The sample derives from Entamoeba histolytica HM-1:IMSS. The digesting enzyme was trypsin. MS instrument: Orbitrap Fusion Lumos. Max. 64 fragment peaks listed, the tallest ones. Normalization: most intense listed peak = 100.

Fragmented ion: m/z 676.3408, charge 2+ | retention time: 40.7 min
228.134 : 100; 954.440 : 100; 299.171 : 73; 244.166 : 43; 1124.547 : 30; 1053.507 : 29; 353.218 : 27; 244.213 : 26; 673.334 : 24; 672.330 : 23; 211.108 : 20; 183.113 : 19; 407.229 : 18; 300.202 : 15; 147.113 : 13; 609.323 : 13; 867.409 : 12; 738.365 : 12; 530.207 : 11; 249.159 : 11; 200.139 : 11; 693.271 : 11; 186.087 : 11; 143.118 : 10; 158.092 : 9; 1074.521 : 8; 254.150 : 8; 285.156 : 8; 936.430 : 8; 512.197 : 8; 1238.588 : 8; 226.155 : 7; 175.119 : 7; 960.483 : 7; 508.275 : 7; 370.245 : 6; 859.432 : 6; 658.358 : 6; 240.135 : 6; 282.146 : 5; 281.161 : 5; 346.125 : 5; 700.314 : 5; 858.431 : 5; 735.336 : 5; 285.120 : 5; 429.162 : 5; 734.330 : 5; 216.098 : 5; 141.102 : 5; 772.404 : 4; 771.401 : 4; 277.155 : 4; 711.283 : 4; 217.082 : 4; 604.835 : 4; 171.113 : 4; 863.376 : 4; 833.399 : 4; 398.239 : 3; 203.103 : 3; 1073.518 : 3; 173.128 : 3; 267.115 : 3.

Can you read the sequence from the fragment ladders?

The precursor's neutral mass is 1350.667 Da, given m/z 676.3408 and charge 2+.

y series, reading in from the C-terminus, initial value water plus a proton (19.018):
y1 147.113: +128.095 = K
y2 244.166: +97.053 = P
y3 407.229: +163.063 = Y
y4 508.275: +101.046 = T
y5 609.323: +101.048 = T
y6 738.365: +129.042 = E
y7 867.409: +129.044 = E
y8 954.440: +87.031 = S
y9 1053.507: +99.067 = V
y10 1124.547: +71.040 = A
y11 1238.588: +114.041 = N
Intact peptide (MH+) less the final y ion: 113.09 = L/I

We read the b series from the N-terminus, starting from a proton (1.007):
b2 228.134: +227.127 = a gap that could be A + R, or L/I + N, or Q + V
b3 299.171: +71.037 = A
b4 398.239: +99.068 = V

So the match is LNAVSEETTYPK, and its mass works out to 1350.667 Da. Caveat: nothing in these steps tells L from I.

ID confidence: confident, 99%
Labelled peaks: {"b2+": 228.134, "y8+": 954.440, "b3+": 299.171, "y2+": 244.166, "y10+": 1124.547, "y9+": 1053.507, "b2-NH3+": 211.108, "y3+": 407.229, "y1+": 147.113, "y5+": 609.323, "y7+": 867.409, "y6+": 738.365, "a2+": 200.139, "internal-NA": 186.087, "internal-AV-CO": 143.118, "internal-NA-CO": 158.092, "internal-NAV": 285.156, "y8-H2O+": 936.430, "y11+": 1238.588, "y2-H2O+": 226.155, "y4+": 508.275, "a4+": 370.245, "b3-NH3+": 282.146, "b3-H2O+": 281.161, "internal-SEE": 346.125, "internal-SE": 217.082, "internal-AV": 171.113, "b4+": 398.239, "internal-TT": 203.103}